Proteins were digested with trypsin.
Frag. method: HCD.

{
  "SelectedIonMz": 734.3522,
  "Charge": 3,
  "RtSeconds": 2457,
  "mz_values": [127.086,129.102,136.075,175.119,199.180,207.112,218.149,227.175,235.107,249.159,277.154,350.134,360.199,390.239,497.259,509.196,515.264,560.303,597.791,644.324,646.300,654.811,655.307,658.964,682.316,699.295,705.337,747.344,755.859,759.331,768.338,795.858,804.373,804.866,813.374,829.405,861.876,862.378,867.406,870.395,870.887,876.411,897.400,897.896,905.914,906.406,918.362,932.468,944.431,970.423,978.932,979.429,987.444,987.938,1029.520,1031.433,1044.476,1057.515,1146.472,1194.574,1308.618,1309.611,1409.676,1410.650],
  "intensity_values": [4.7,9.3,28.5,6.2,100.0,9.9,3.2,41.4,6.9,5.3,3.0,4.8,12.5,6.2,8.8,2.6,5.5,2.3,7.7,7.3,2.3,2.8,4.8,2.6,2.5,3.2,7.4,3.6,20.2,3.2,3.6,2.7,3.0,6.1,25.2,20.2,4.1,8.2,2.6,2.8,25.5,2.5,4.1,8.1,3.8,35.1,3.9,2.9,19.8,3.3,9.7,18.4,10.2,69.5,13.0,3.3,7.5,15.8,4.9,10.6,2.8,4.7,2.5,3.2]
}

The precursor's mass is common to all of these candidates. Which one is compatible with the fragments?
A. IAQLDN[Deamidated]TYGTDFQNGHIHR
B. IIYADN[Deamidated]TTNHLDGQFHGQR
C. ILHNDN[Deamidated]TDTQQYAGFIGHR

IIYADN[Deamidated]TTNHLDGQFHGQR (B). For the b and y ions, the match counts are 2 for A, 21 for B and 6 for C.

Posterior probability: 99%
Peak identities: 136.075 -> immonium Y, 175.119 -> y_1, 199.180 -> a_2, 207.112 -> int. YA-28, 227.175 -> b_2, 235.107 -> int. YA, 249.159 -> int. IY-28, 277.154 -> int. IY, 350.134 -> int. YAD, 360.199 -> y_3, 390.239 -> b_3, 497.259 -> y_4, 597.791 -> y_10^2, 644.324 -> y_5, 646.300 -> y_11-17^2, 654.811 -> y_11^2, 658.964 -> y_17^3, 705.337 -> y_12^2, 747.344 -> y_13-17^2, 755.859 -> y_13^2, 804.373 -> y_14-18^2, 804.866 -> y_14-17^2, 813.374 -> y_14^2, 829.405 -> y_7, 861.876 -> y_15-18^2, 862.378 -> y_15-17^2, 870.887 -> y_15^2, 897.400 -> y_16-18^2, 897.896 -> y_16-17^2, 906.406 -> y_16^2, 944.431 -> y_8, 978.932 -> y_17-18^2, 979.429 -> y_17-17^2, 987.938 -> y_17^2, 1044.476 -> y_18^2, 1057.515 -> y_9, 1194.574 -> y_10, 1308.618 -> y_11, 1409.676 -> y_12